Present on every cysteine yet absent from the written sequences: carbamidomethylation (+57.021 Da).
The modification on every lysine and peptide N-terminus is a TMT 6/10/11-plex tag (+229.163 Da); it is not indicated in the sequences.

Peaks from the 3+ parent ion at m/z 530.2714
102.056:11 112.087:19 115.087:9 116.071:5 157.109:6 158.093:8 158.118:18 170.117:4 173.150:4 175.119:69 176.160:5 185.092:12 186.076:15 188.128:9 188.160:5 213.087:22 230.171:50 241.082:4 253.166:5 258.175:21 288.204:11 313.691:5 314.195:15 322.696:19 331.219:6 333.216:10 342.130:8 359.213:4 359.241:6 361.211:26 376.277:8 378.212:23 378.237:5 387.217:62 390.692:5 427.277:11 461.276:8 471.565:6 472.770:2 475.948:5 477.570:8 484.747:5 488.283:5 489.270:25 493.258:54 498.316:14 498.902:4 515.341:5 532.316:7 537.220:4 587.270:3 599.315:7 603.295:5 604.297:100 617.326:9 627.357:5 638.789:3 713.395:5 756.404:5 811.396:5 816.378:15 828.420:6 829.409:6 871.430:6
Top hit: MQDPDEEALRR [99%]
Error: +2.9 ppm
Cleavages seen: 8 of 10
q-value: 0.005
Protein's organism: Mus musculus
Neutral mass: 1587.792 Da
Residues the ladder does not order: P4-D5, A8-L9
Assigned peaks: 604.297 b(3) | 175.119 y(1) | 387.217 y(6)^2 | 493.258 y(8)^2 | 230.171 cleaved tag | 361.211 b(1) | 489.270 b(2) | 378.212 y(6)-H2O^2 | 213.087 int(DP) | 258.175 y(4)^2 | 322.696 y(5)^2 | 112.087 immonium R-NH3 | 314.195 y(2)-NH3 | 816.378 b(5) | 498.316 y(4)-NH3 | 185.092 int(DP-CO) | 102.056 immonium E | 427.277 y(3)-NH3 | 333.216 a(1) | 342.130 int(PDE) | 158.093 y(1)-NH3 | 461.276 a(2) | 871.430 y(7)-NH3 | 331.219 y(2) | 157.109 y(1)-H2O | 515.341 y(4) | 627.357 y(5)-NH3 | 313.691 y(5)-H2O^2 | 484.747 y(8)-NH3^2 | 756.404 y(6)-NH3 | 587.270 b(3)-NH3

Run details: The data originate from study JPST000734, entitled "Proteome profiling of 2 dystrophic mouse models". Biological source: Mus musculus. The sample: strain: C57BL/6 background; material: tibialis anterior muscle; health: mixed: healthy and Duchenne muscular dystrophy models; time: 80 weeks of age; multiplexed genotypes: wild type, mdx, mdx52 (3 mice each); fraction: IEF fraction 37. Enzyme used for proteolysis: trypsin. Measured on Q Exactive (HCD).